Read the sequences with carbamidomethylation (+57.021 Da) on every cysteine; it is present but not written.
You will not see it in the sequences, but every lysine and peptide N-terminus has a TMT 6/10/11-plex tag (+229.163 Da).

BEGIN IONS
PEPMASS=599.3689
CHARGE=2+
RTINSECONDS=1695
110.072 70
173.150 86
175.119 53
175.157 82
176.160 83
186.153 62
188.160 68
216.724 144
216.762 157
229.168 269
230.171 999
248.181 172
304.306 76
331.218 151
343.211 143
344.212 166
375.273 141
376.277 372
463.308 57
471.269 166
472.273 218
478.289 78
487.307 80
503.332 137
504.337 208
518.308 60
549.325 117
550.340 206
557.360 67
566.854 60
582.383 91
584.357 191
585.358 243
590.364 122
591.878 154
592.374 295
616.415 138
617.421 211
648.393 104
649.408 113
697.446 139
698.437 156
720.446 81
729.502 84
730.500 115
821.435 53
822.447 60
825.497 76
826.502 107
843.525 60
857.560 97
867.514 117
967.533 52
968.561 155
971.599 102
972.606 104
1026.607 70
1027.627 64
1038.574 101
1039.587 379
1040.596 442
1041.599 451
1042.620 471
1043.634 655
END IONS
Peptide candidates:
* TFAVSSK	0.90
Precursor error: +5.2 ppm
Intensity explained: 24%
Backbone bonds with an ion: 6 of 6
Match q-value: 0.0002
Measured neutral mass: 1196.723 Da
Residues the ladder does not order: none
Assignments:
230.171  tag ion
376.277  y1
550.340  y3
331.218  b1
590.364  precursor-18^2
867.514  y6
549.325  b3
649.408  y4
648.393  b4
720.446  y5
478.289  b2
463.308  y2

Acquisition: Origin (species): Rattus norvegicus. Conditions of this sample: material: adenohypophysis; multiplexed conditions: negative control and GnRH (gonadorelin) treated. Peptides were produced with trypsin as the protease. Measured on Q Exactive HF (HCD).